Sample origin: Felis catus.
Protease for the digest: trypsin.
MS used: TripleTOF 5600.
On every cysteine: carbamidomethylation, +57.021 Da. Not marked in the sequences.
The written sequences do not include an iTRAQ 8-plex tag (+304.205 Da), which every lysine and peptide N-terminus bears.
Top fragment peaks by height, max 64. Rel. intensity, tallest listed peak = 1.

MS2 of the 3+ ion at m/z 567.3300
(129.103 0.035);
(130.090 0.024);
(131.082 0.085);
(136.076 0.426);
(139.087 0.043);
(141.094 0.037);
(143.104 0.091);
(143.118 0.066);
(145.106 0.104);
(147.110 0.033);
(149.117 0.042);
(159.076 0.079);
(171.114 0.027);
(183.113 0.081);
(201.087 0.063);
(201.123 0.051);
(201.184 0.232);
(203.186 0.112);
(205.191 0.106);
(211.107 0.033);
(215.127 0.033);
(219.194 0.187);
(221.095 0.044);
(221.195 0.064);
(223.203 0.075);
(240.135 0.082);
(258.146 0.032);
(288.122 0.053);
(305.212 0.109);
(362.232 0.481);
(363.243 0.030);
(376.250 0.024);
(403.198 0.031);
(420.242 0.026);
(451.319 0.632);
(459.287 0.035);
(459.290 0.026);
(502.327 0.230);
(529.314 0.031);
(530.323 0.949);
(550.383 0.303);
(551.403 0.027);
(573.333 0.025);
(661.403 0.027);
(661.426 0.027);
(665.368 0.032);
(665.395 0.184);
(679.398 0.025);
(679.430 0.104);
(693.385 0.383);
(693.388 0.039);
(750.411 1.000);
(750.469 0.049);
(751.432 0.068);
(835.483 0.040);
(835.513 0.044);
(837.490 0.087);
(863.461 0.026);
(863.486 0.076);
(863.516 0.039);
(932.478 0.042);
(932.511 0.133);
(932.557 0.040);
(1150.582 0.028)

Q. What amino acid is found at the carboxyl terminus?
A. K, that is, lysine.

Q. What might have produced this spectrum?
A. GPAYGLSAEVK (almost certain, 99%)

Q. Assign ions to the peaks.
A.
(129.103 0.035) n/a;
(130.090 0.024) n/a;
(131.082 0.085) SA-CO internal;
(136.076 0.426) imm Y;
(139.087 0.043) n/a;
(141.094 0.037) n/a;
(143.104 0.091) n/a;
(143.118 0.066) GL-CO internal;
(145.106 0.104) n/a;
(147.110 0.033) n/a;
(149.117 0.042) n/a;
(159.076 0.079) SA internal;
(171.114 0.027) GL internal;
(183.113 0.081) LS-H2O internal;
(201.087 0.063) AE internal;
(201.123 0.051) LS internal;
(201.184 0.232) n/a;
(203.186 0.112) n/a;
(205.191 0.106) n/a;
(211.107 0.033) n/a;
(215.127 0.033) n/a;
(219.194 0.187) n/a;
(221.095 0.044) n/a;
(221.195 0.064) n/a;
(223.203 0.075) n/a;
(240.135 0.082) GLS-H2O internal;
(258.146 0.032) GLS internal;
(288.122 0.053) n/a;
(305.212 0.109) intact tag;
(362.232 0.481) b1;
(363.243 0.030) n/a;
(376.250 0.024) n/a;
(403.198 0.031) n/a;
(420.242 0.026) n/a;
(451.319 0.632) y1;
(459.287 0.035) b2;
(459.290 0.026) n/a;
(502.327 0.230) a3;
(529.314 0.031) n/a;
(530.323 0.949) b3;
(550.383 0.303) y2;
(551.403 0.027) n/a;
(573.333 0.025) n/a;
(661.403 0.027) n/a;
(661.426 0.027) y3-H2O;
(665.368 0.032) n/a;
(665.395 0.184) a4;
(679.398 0.025) n/a;
(679.430 0.104) y3;
(693.385 0.383) n/a;
(693.388 0.039) b4;
(750.411 1.000) b5;
(750.469 0.049) y4;
(751.432 0.068) n/a;
(835.483 0.040) n/a;
(835.513 0.044) n/a;
(837.490 0.087) y5;
(863.461 0.026) n/a;
(863.486 0.076) b6;
(863.516 0.039) n/a;
(932.478 0.042) n/a;
(932.511 0.133) b7-H2O;
(932.557 0.040) y6-H2O;
(1150.582 0.028) b9

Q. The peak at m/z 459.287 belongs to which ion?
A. The ion b2 gives the peak at m/z 459.287; it corresponds to the first 2 residues (GP), charge 1+.

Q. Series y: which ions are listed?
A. y1, y2, y3, y4 and y5.

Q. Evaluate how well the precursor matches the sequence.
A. We calculate m/z 567.3328, so the error is -4.9 ppm.

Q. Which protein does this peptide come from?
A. Calponin (CNN1, A0ABI7ZVX9), residues 7 to 17.